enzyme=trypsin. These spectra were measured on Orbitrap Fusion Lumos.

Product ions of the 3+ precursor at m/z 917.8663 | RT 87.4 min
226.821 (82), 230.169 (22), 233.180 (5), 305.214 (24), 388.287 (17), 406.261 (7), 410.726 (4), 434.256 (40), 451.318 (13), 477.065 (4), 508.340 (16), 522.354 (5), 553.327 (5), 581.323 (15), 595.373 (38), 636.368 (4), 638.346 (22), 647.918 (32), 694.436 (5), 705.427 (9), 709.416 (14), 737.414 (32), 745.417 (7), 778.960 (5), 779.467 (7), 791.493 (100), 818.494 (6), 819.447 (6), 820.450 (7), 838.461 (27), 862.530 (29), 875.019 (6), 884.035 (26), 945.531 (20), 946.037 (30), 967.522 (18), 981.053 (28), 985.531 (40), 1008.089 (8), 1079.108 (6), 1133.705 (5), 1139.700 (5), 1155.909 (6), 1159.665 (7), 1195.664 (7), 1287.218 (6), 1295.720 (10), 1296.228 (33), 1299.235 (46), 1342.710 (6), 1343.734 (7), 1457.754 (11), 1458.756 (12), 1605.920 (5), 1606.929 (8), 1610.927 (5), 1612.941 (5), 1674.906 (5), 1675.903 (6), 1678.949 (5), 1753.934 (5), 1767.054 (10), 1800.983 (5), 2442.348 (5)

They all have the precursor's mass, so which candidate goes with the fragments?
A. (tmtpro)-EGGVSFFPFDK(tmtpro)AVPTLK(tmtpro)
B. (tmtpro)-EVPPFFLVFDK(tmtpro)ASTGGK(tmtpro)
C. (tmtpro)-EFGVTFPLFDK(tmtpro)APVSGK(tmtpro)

Answer: C
Counting the matched b and y ions gives 4 for A, 4 for B and 25 for C.

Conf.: 99%
What each peak is:
451.318 → y1
508.340 → y2
595.373 → y3
694.436 → y4
791.493 → y5
862.530 → y6
647.918 → y7²⁺
705.427 → y8²⁺
778.960 → y9²⁺
1767.054 → y11
884.035 → y11²⁺
1008.089 → y13²⁺
1159.665 → y16²⁺
434.256 → b1
581.323 → b2
638.346 → b3
737.414 → b4
838.461 → b5
985.531 → b6
1195.664 → b8
1342.710 → b9
1457.754 → b10
945.531 → b11²⁺
981.053 → b12²⁺
1079.108 → b14²⁺
875.019 → y11-H2O²⁺
820.450 → b5-H2O
967.522 → b6-H2O
406.261 → a1
553.327 → a2
709.416 → a4
305.214 → cleaved tag
779.467 → y9²⁺ iso1
946.037 → b11²⁺ iso1
1458.756 → b10 iso1